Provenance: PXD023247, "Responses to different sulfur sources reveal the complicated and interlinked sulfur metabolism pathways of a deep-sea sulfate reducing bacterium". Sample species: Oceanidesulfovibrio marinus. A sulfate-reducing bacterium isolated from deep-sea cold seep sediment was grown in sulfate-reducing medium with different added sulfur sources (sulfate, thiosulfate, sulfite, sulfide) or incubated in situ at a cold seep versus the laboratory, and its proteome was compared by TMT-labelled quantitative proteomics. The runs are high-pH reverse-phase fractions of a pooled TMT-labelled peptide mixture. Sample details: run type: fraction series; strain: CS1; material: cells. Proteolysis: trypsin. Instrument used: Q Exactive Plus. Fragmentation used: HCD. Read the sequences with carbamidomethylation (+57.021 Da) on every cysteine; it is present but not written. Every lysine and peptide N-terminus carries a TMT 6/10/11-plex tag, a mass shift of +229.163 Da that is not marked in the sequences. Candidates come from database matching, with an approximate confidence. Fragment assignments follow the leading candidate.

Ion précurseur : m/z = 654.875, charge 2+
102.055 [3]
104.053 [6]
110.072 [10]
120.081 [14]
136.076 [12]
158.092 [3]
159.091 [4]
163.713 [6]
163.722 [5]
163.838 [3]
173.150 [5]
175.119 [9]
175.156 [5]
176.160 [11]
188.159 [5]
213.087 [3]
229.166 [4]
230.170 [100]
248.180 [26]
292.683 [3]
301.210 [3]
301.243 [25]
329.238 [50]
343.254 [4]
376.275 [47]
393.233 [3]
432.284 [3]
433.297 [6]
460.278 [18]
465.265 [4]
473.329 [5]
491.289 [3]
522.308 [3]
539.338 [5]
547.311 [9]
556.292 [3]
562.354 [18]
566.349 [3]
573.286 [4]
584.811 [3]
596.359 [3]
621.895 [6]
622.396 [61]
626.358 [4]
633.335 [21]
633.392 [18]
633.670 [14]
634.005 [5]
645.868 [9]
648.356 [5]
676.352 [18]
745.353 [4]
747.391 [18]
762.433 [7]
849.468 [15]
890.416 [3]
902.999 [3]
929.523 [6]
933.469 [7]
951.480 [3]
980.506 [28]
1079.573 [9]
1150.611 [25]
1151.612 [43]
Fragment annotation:
  376.275 y1 +K
  562.354 y2 +W
  633.392 y3 +A
  762.433 y4 +E
  849.468 y5 +S
  980.506 y6 +M
  329.238 b1 +V
  460.278 b2 +M
  547.311 b3 +S
  676.352 b4 +E
  747.391 b5 +A
  933.469 b6 +W
  301.243 a1
  432.284 a2
  648.356 a4
  645.868 precursor-18^2
  102.055 Imm-E
  104.053 Imm-M
  159.091 Imm-W
  230.170 intact tag
Match: VMSEAWK (very strong)
Mods: only the fixed ones | Calculated monoisotopic mass: 1307.7313 Da | Bonds covered: 6 of 6 | Precursor neutral mass: 1307.735 Da | Order taken from the database: none